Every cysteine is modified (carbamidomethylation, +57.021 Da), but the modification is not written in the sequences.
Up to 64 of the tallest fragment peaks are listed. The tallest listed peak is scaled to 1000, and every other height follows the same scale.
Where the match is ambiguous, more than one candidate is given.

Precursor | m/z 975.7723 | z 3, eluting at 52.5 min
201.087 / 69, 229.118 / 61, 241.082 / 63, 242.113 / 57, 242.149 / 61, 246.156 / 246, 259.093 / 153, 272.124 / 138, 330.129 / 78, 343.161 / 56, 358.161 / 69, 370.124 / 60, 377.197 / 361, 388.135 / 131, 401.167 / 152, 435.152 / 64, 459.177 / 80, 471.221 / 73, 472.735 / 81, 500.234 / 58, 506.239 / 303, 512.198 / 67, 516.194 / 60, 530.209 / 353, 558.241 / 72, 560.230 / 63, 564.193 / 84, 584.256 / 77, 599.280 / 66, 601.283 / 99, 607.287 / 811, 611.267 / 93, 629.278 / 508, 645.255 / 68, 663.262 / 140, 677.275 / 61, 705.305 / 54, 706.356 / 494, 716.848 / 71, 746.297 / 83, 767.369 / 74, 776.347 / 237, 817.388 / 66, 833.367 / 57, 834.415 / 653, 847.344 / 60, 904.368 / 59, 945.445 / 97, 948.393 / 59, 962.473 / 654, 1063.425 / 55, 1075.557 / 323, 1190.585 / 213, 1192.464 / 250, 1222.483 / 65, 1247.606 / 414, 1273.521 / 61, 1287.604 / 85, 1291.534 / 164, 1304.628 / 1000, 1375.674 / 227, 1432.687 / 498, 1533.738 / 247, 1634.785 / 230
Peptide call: AAEEEVFGDDEVTTGAGGDLQQVTEMAR
P(correct): 99%
Molecular formula: C120H189N33O50S
Calculated mass: 2924.2982 Da
Intensity explained: 89%
Protein match: ATP-dependent zinc metalloprotease FtsH 2 (ftsH2, Q55700)
Protein's organism: Synechocystis sp.
Labelled peaks: {"246.156": "y2+", "377.197": "y3+", "506.239": "y4+", "607.287": "y5+", "706.356": "y6+", "834.415": "y7+", "962.473": "y8+", "1075.557": "y9+", "1190.585": "y10+", "1247.606": "y11+", "1304.628": "y12+", "1375.674": "y13+", "1432.687": "y14+", "716.848": "y14++", "1533.738": "y15+", "767.369": "y15++", "1634.785": "y16+", "272.124": "b3+", "401.167": "b4+", "530.209": "b5+", "629.278": "b6+", "776.347": "b7+", "833.367": "b8+", "948.393": "b9+", "1063.425": "b10+", "1192.464": "b11+", "1291.534": "b12+", "817.388": "y7-NH3+", "945.445": "y8-NH3+", "472.735": "y8-H2O++", "1287.604": "y12-NH3+", "512.198": "b5-H2O+", "611.267": "b6-H2O+", "1273.521": "b12-H2O+", "601.283": "a6+", "201.087": "int(AE)", "229.118": "int(EV)", "241.082": "int(EE-H2O)", "242.149": "int(LQ)", "259.093": "int(EE)", "330.129": "int(AEE)", "343.161": "int(GGDL)", "358.161": "int(EEV)", "370.124": "int(EEE-H2O)", "388.135": "int(EEE)", "435.152": "int(FGDD)"}

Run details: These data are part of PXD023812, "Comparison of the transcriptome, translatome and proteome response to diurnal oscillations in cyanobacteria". Organism(s): Synechocystis sp. PCC 6803 substr. GT-I. Sample details: strain: PCC 6803 substrain GT-I; material: cells; medium: BG-11; setting: turbidostat photobioreactor, artificial day-night light regime, 7% CO2. Proteins were digested with trypsin. Mass spectrometer Q Exactive HF, fragmentation HCD.